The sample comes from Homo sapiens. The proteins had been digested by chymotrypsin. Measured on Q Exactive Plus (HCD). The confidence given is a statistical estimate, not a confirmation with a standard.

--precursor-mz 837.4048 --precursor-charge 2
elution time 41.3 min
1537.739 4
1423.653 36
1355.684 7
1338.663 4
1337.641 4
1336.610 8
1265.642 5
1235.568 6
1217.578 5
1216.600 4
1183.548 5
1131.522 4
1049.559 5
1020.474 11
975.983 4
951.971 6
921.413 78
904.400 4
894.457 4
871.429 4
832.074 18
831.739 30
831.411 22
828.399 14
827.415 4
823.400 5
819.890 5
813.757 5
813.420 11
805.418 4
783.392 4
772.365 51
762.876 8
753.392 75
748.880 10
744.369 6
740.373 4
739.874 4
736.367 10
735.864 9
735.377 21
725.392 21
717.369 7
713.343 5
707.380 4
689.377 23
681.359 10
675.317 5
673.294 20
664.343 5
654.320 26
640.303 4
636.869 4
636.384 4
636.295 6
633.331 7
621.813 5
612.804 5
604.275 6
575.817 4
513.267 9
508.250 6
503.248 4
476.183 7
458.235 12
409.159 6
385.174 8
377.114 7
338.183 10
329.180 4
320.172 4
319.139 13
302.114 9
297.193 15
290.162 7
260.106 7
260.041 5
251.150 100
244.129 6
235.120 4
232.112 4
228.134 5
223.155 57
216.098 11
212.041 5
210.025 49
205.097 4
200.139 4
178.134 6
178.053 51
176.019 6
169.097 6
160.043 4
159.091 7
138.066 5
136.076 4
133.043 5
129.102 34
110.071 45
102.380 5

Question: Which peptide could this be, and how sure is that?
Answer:
#1 HLSTSQVPAKTDC[Carbamidomethyl]VM 99%

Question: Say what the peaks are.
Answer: 110.07 Imm-H | 133.04 Imm-C(cam) | 169.10 internal PA | 200.14 internal AK | 216.10 internal SQ | 223.16 a2 | 228.13 internal QV | 232.11 internal C[Carbamidomethyl]V-CO | 251.15 b2 | 260.11 internal C[Carbamidomethyl]V | 297.19 internal PAK | 320.17 b3-H2O | 338.18 b3 | 377.11 internal TDC[Carbamidomethyl] | 409.16 y3 | 476.18 internal TDC[Carbamidomethyl]V | 508.25 b5-H2O | 513.27 internal PAKTD | 575.82 b11(2+) | 633.33 b12(2+) | 654.32 b6 | 673.29 internal PAKTDC[Carbamidomethyl] | 713.34 b13(2+) | 725.39 a7 | 735.38 b7-H2O | 736.37 b7-NH3 | 753.39 b7 | 762.88 b14(2+) | 828.40 prec-H2O(2+) | 904.40 y8-NH3 | 921.41 y8 | 1020.47 y9 | 1049.56 b10 | 1131.52 y10-NH3 | 1217.58 y11-H2O | 1235.57 y11 | 1265.64 b12 | 1336.61 y12 | 1423.65 y13

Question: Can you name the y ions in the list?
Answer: y3, y8, y9, y11, y12 and y13.

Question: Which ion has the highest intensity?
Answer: At m/z 251.150: b2, corresponding to the first 2 residues (HL), charge 1+.